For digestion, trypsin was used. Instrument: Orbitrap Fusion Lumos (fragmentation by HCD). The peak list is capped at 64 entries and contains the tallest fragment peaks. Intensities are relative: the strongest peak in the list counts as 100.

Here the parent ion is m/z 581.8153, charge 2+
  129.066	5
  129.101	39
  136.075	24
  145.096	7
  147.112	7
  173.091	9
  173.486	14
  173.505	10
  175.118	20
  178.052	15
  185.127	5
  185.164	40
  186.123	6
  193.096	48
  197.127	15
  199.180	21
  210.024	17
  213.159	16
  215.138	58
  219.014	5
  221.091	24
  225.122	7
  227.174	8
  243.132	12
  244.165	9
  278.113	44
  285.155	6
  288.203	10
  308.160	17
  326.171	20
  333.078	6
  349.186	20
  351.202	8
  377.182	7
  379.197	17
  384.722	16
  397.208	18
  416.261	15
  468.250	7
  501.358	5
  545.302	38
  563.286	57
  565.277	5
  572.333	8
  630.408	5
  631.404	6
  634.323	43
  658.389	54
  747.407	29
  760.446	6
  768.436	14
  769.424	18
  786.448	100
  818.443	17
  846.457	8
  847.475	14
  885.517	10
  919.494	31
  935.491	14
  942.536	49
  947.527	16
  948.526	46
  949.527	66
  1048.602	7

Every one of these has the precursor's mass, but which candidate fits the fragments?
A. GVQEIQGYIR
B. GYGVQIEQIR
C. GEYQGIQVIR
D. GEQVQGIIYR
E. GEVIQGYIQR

B, namely GYGVQIEQIR. Totals of matched b and y ions: 3 for A, 11 for B, 2 for C, 1 for D and 2 for E.

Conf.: 99%
Peak labels: 175.118 y1; 288.203 y2; 416.261 y3; 545.302 y4; 658.389 y5; 786.448 y6; 885.517 y7; 942.536 y8; 221.091 b2; 278.113 b3; 377.182 b4; 768.436 y6-H2O; 769.424 y6-NH3; 384.722 y6-H2O++; 193.096 a2; 349.186 a4; 285.155 int(GVQ); 136.075 imm. Y
Probable co-eluting peptide: EITALAPSTMK (2+, m/z 581.31): 147.112 y1; 243.132 b2; 563.286 y5; 634.323 y6; 747.407 y7; 818.443 y8; 919.494 y9